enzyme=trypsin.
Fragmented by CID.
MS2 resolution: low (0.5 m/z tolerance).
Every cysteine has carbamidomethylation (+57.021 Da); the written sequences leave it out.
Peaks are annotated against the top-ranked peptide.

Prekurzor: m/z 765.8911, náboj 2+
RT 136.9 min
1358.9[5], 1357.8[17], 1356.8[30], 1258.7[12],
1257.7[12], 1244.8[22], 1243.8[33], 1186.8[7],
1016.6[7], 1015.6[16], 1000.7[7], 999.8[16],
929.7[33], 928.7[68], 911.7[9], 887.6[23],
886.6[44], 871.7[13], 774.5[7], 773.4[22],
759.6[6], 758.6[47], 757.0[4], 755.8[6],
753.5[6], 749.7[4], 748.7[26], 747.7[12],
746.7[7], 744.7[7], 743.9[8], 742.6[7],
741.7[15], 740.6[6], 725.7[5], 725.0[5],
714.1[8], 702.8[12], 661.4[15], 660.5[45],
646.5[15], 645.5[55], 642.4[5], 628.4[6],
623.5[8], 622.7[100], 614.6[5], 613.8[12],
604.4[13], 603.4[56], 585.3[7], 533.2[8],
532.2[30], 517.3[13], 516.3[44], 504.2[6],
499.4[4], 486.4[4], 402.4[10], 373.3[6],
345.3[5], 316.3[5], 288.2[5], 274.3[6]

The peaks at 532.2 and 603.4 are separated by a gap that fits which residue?
The two peaks differ by 71.2; this matches alanine (A), residue mass 71.0.

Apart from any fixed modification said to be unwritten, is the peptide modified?
Yes. On the peptide: formylation on the N-terminus.

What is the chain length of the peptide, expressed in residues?
Residue count: 14.

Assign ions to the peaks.
274.3 [y2+], 345.3 [y3+], 402.4 [y4+], 516.3 [y5+], 645.5 [y6+], 758.6 [y7+], 871.7 [y8+], 928.7 [y9+], 999.8 [y10+], 1243.8 [y12+], 622.7 [y12++], 702.8 [y13++], 288.2 [b2+], 532.2 [b4+], 603.4 [b5+], 660.5 [b6+], 773.4 [b7+], 886.6 [b8+], 1015.6 [b9+], 1186.8 [b11+], 1257.7 [b12+], 1356.8 [b13+], 499.4 [y5-NH3+], 628.4 [y6-NH3+], 740.6 [y7-H2O+], 741.7 [y7-NH3+], 911.7 [y9-NH3+], 613.8 [y12-H2O++], 585.3 [b5-H2O+], 642.4 [b6-H2O+], 517.3 [y5+ 13C], 533.2 [b4+ 13C], 604.4 [b5+ 13C], 646.5 [y6+ 13C], 661.4 [b6+ 13C], 742.6 [y7-NH3+ 13C], 759.6 [y7+ 13C], 774.5 [b7+ 13C], 887.6 [b8+ 13C], 929.7 [y9+ 13C], 1000.7 [y10+ 13C], 1016.6 [b9+ 13C], 1244.8 [y12+ 13C], 1258.7 [b12+ 13C], 1357.8 [b13+ 13C]

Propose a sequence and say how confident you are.
[+27.9949]-VCPFAGILENGAVR
Est. probability: 90%

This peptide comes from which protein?
Beta-2-glycoprotein 1 (APOH, P02749), residues 83 to 96.

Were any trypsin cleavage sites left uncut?
No site was missed.

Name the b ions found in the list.
b2, b4, b5, b6, b7, b8, b9, b11, b12 and b13.

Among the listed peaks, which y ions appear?
y2, y3, y4, y5, y6, y7, y8, y9, y10, y12 and y13.